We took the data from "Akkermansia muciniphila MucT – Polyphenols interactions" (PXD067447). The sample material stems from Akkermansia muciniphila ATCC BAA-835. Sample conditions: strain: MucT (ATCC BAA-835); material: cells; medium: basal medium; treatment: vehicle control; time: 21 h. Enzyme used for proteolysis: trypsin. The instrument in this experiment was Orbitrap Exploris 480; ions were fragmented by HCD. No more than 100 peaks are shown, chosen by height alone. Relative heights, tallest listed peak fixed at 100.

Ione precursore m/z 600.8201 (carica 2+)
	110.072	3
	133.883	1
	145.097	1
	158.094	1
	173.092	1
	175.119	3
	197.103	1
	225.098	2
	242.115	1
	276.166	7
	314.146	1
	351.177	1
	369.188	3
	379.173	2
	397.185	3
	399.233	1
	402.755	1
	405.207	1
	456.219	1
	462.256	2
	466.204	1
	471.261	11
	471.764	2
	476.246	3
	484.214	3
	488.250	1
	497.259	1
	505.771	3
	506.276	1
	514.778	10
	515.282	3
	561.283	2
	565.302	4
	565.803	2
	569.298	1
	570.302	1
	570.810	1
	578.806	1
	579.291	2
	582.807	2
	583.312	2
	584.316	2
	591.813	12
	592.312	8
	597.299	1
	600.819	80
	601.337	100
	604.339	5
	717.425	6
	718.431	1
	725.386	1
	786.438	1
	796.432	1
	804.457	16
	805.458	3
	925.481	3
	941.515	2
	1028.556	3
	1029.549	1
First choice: ATSHSLKAETR
Confidence: very strong, 99%
Modified residues: none
Chemical formula: C49H85N17O18
Calculated mass: 1199.6258 Da
Intensity explained: 64%
Backbone bonds with an ion: 10 of 10
Protein match: Large ribosomal subunit protein bL25 (rplY, B2UL21)
Protein positions: 2-12
Protein's organism: Akkermansia muciniphila
Neutral mass: 1199.626 Da
Order not fixed by the main ion series: none
What each peak is: 175.119 is y1, 276.166 is y2, 405.207 is y3, 476.246 is y4, 604.339 is y5, 717.425 is y6, 804.457 is y7, 941.515 is y8, 471.261 is y8 2+, 1028.556 is y9, 514.778 is y9 2+, 565.302 is y10 2+, 173.092 is b2, 397.185 is b4, 484.214 is b5, 597.299 is b6, 796.432 is b8, 925.481 is b9, 158.094 is y1-NH3, 462.256 is y8-H2O 2+, 505.771 is y9-H2O 2+, 242.115 is b3-H2O, 379.173 is b4-H2O, 466.204 is b5-H2O, 579.291 is b6-H2O, 145.097 is a2, 369.188 is a4, 456.219 is a5, 591.813 is prec-H2O 2+, 600.819 is prec 2+, 197.103 is internal SH-CO, 225.098 is internal SH, 110.072 is imm(H), 471.764 is y8 2+ isotope, 506.276 is y9-H2O 2+ isotope, 515.282 is y9 2+ isotope, 565.803 is y10 2+ isotope, 592.312 is prec-H2O 2+ isotope, 718.431 is y6 isotope, 805.458 is y7 isotope